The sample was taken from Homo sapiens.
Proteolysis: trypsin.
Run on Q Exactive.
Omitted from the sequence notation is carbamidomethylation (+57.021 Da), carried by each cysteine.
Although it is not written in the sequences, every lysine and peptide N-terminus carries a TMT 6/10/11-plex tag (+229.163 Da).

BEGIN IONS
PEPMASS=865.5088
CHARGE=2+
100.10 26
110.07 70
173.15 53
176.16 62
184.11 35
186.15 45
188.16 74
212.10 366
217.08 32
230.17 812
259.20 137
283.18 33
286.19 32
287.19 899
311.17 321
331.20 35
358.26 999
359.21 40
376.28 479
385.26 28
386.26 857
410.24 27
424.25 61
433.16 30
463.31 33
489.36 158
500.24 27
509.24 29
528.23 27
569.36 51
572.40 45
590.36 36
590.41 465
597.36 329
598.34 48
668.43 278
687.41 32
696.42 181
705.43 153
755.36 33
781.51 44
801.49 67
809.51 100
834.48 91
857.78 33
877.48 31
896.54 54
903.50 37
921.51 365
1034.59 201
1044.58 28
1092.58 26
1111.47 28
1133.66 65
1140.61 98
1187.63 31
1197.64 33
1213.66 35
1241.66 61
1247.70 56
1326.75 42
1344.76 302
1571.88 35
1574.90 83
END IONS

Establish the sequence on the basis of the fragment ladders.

In neutral form, the 2+ precursor at m/z 865.5088 has a mass of 1729.003 Da.

y series, read from the C-terminus, starting from water plus a proton (19.018):
y1 376.28: +357.26 = K(+229.16)
y2 489.36: +113.08 = L/I
y3 590.41: +101.05 = T
y4 705.43: +115.02 = D
y5 834.48: +129.05 = E
y6 921.51: +87.03 = S
y7 1034.59: +113.08 = L/I
y8 1133.66: +99.07 = V
y9 1247.70: +114.04 = N
y10 1344.76: +97.06 = P
Last y ion to MH+: 385.25 = a gap consistent with R, or G + V, after taking off the terminal +229.16

b ladder from the N-terminus, baseline proton = 1.007:
b1 287.19: +286.18 = G with the terminal +229.16
b2 386.26: +99.07 = V
b4 597.36: +211.10 = a gap consistent with N + P
b5 696.42: +99.06 = V
b6 809.51: +113.09 = L/I
b7 896.54: +87.03 = S
b9 1140.61: +244.07 = a gap consistent with D + E, or M(+15.99) + P
b10 1241.66: +101.05 = T
Remaining mass between the last b ion and MH+ - H2O: 470.34 = a gap consistent with K(+229.16) + L/I

Match = GVPNVISEDTLK, mass (calc.) = 1729.003 Da. Telling L from I takes more than these masses.

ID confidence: 99%
Explained peaks: 184.11 is int(PN-CO), 212.10 is int(PN), 217.08 is int(SE), 230.17 is cleaved tag, 259.20 is a1+, 287.19 is b1+, 311.17 is int(VPN), 358.26 is a2+, 376.28 is y1+, 386.26 is b2+, 410.24 is int(VPNV), 424.25 is int(PNVI), 433.16 is int(SEDT), 489.36 is y2+, 569.36 is a4+, 572.40 is y3-H2O+, 590.41 is y3+, 597.36 is b4+, 668.43 is a5+, 696.42 is b5+, 705.43 is y4+, 781.51 is a6+, 809.51 is b6+, 834.48 is y5+, 896.54 is b7+, 903.50 is y6-H2O+, 921.51 is y6+, 1034.59 is y7+, 1133.66 is y8+, 1140.61 is b9+, 1213.66 is a10+, 1241.66 is b10+, 1247.70 is y9+, 1326.75 is y10-H2O+, 1344.76 is y10+